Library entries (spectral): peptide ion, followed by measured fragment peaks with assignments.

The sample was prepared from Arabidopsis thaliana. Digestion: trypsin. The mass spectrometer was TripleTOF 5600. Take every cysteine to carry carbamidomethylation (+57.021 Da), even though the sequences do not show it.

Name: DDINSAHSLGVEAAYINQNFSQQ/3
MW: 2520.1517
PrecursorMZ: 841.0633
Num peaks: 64
130.050 23 y1-NH3+
131.059 15
136.073 31 imm. Y
147.078 46 y1+
169.134 15
199.104 15
216.098 23 internal SQ
226.098 15
240.097 15
242.151 15
258.110 38 y2-NH3+
275.145 23
356.187 15
357.149 23
362.170 23 y3+
509.241 31 y4+
510.252 29
539.175 29
546.262 23 b11-H2O++
574.236 39
582.250 23
623.284 38 y5+
635.350 41
646.785 31 b13-NH3++
655.298 31 b13++
704.365 39
725.360 31
747.354 31
789.421 31
814.373 31
823.361 69
865.385 46 y7+
895.450 62
949.931 23 b18++
953.429 46 b9+
978.466 31 y8+
987.544 23
1008.534 23
1010.459 77 b10+
1024.498 78
1109.513 85 b11+
1124.029 31 b21++
1125.479 23
1141.509 38 y9+
1152.568 46
1158.579 38
1238.552 27
1238.570 100 b12+
1256.542 23
1271.719 15
1282.338 15
1307.604 15
1309.557 15
1309.638 38
1369.670 23
1380.647 46 b14+
1380.664 77
1543.735 54
1544.714 31
1656.758 23 b16+
1770.840 17 b17+
2012.951 46 b19+
2159.988 39 b20+
2375.052 46 b22+
Match probability: 0.90

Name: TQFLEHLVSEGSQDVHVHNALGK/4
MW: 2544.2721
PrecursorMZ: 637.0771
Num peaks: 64
110.071 73 imm. H
119.082 47
120.082 11 imm. F
129.105 11
195.077 18
204.136 30 y2+
212.107 13 b2-H2O+
213.087 10 b2-NH3+
223.156 15
230.113 86 b2+
237.132 16 internal VH
249.096 17 internal EH-H2O
261.163 14
267.109 40 internal EH
317.217 10 y3+
323.145 29 internal HNA
362.180 12 internal LEH-H2O
377.189 11 b3+
380.194 53 internal LEH
388.142 12
388.254 11 y4+
408.190 10
427.128 9
499.271 16
500.261 11
502.298 25 y5+
527.262 15 internal FLEH
543.221 14
561.211 27
592.338 14
619.261 75
639.359 38 y6+
640.351 37
738.427 49 y7+
739.418 14
756.366 13 b6+
838.913 18 y16++
839.427 19
840.343 10
869.447 12 b7+
875.472 29 y8+
895.459 12 y17++
911.422 9
939.417 17
953.434 4
955.501 5
968.526 11 b8+
974.558 21 y9+
1045.470 5
1052.514 4
1076.454 6
1089.583 9 y10+
1261.550 13
1342.634 11
1361.680 8 y13+
1374.675 4
1441.672 5
1473.722 5 y14-NH3+
1577.768 49 y15+
1577.793 6
1926.940 4 y18+
2169.115 11 y20+
2316.171 100 y21+
2545.294 75
Match probability: 0.99

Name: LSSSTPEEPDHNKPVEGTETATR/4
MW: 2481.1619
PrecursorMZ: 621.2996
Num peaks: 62
110.072 14 imm. H
112.051 16
152.057 13
169.135 6
173.129 16 a2+
175.119 7 y1+
183.111 6 b2-H2O+
198.112 9
199.107 15 internal TP
201.125 11 b2+
214.099 9
226.081 9
227.106 17
244.091 7
252.078 13
258.111 9
270.150 7
310.141 7
345.156 9
347.204 7 y3+
350.149 10 internal PDH
356.147 21 internal PEE
433.197 6
448.250 20 y4+
460.196 9
464.189 6 internal PDHN
474.217 9
530.764 7 y10++
562.268 11
572.280 24
577.288 17 y5+
592.277 11
612.305 14
669.655 33 y18+++
703.334 16 y19+++
720.361 11 y13++
735.362 39 y7+
761.359 36 y21+++
776.384 13
790.371 21 y22+++
817.409 10 y15-H2O++
819.322 7
864.407 29 y8+
890.935 12 y16++
930.469 17
947.429 11
963.465 19 y9+
995.465 6 y18-NH3++
1040.502 5
1042.515 7 y10-H2O+
1054.506 4 y19++
1060.533 100 y10+
1171.615 6 y11-NH3+
1188.618 16 y11+
1302.698 10
1303.600 2
1309.604 3
1439.727 5 y13+
1651.813 29 y15+
1762.835 11 y16-H2O+
1909.863 6 y17+
2006.941 29 y18+
Match probability: 0.99

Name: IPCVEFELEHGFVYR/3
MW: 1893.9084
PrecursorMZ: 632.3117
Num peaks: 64
110.072 15 imm. H
115.085 7
126.058 4
167.079 4
175.120 8 y1+
215.088 4
230.097 23
231.113 9
232.110 34
243.126 6
249.118 6
258.096 30
259.106 8
266.153 10
321.145 6
324.148 10
338.186 13 y2+
342.157 9 internal HGF
349.196 7
357.158 11 internal PCV
376.193 8
389.154 20
389.707 18 y6++
437.247 13 y3+
441.232 6
486.197 10
510.774 10 y8++
536.223 6
547.225 7
562.600 8
584.320 17 y4+
594.613 100 y14+++
614.304 8
641.338 66 y5+
648.285 9
704.344 6 y11-H2O++
713.345 15 y11++
715.346 6
762.307 11
762.889 13 y12++
778.394 61 y6+
842.903 34 y13++
875.396 12 b7+
907.431 39 y7+
908.406 4
931.476 4
961.448 4
1020.533 29 y8+
1021.517 7
1045.473 4
1069.560 4
1099.497 4 b9-H2O+
1131.590 4
1149.562 52 y9+
1150.531 4
1150.583 5
1251.557 4
1252.600 4
1296.621 24 y10+
1297.665 8
1347.636 8
1425.649 5
1426.645 11
1781.835 15 y14+
Match probability: 0.99

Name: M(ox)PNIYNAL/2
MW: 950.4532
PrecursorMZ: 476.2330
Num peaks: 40
119.048 8
131.071 8
132.101 20 y1+
133.085 20
136.076 31 imm. Y
166.087 12
169.106 8
181.098 8 b2-CH4SO+
212.107 20
245.091 20 b2+
250.192 12
260.184 28
262.157 35
263.151 16
278.145 20
278.185 16
325.191 20
341.124 16 b3-H2O+
359.143 16 b3+
373.181 12
373.231 12
391.233 39
408.237 16
444.236 31 parent-CH4SO++
459.279 8
462.235 8 y4-H2O+
472.219 100 b4+
488.234 12
525.247 8
571.290 8
635.291 28 b5+
685.318 12
711.356 12
714.284 8
715.284 8
731.316 8 b6-H2O+
749.325 26 b6+
756.363 12 b7-CH4SO+
820.366 31 b7+
932.306 4
Match probability: 0.98

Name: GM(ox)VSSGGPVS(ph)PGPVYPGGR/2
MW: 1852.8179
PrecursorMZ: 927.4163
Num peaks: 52
119.050 16
136.063 16
159.067 24
184.134 31
261.119 16
267.123 16
289.167 16 y3+
386.209 100 y4+
391.156 16
486.230 24
536.230 16
549.276 71 y5+
556.226 16
619.101 16
631.804 16 y12++
643.129 16
656.003 16
677.478 16
713.742 16
726.834 16
739.790 16
792.936 24
802.433 29 y8+
857.393 31 b10-H3PO4+
878.433 89 parent-H3PO4++
878.980 24
899.448 37
899.516 24
921.556 16
955.378 24
975.862 16
1066.463 24 y10+
1143.580 16
1164.606 37 y12-H3PO4+
1207.556 16 b14-H3PO4+
1221.676 16
1262.597 24 y12+
1278.661 37 y14-H3PO4+
1305.588 16
1319.646 16
1365.669 29 y15-H3PO4+
1370.661 55 b15-H3PO4+
1376.636 16 y14+
1397.692 24
1452.753 24
1463.626 24
1463.715 16
1468.645 21 b15+
1495.616 16
1495.726 37
1532.785 16
1689.435 8
Match probability: 0.99